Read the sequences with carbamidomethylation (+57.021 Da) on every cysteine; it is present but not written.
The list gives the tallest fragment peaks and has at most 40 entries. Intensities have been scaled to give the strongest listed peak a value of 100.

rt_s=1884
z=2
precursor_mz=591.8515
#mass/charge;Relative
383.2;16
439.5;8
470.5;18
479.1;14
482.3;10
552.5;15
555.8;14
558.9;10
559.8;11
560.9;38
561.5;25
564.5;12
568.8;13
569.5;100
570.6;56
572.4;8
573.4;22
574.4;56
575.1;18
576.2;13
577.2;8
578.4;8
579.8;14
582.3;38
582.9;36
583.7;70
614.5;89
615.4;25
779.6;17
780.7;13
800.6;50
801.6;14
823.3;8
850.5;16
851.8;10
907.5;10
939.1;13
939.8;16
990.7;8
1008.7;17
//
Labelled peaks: 614.5 (y6), 800.6 (y8), 479.1 (y9(2+)), 383.2 (b3), 569.5 (b5), 779.6 (b7), 850.5 (b8), 907.5 (b9), 1008.7 (b10), 552.5 (b5-NH3), 990.7 (b10-H2O), 582.9 (precursor-H2O(2+)), 615.4 (y6 13C), 801.6 (y8 13C)
First choice: IIRGEPLAGTR
ID confidence: near certain
Not ruled out: n/a
PTMs: none
Chemical formula: C51H91N17O15
Calculated mass: 1181.6881 Da
Intensity explained: 45%
Backbone bonds with an ion: 7 of 10
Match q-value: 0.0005
Protein: DUF4201 domain-containing protein (Tb11.02.0210, Q386P9)
Position in protein: 159-169
Taxon: Trypanosoma brucei
Neutral mass: 1181.688 Da

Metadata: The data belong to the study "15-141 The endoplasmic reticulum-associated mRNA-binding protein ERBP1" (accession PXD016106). Sample source (organism): Trypanosoma brucei. Experimental condition: material: bloodstream-form cells, affinity-purified protein complexes; extract: tandem affinity purification eluate. Enzymatic digestion was performed using trypsin. Which instrument and fragmentation? LTQ Orbitrap and CID. Fragment tolerance: 0.5 m/z.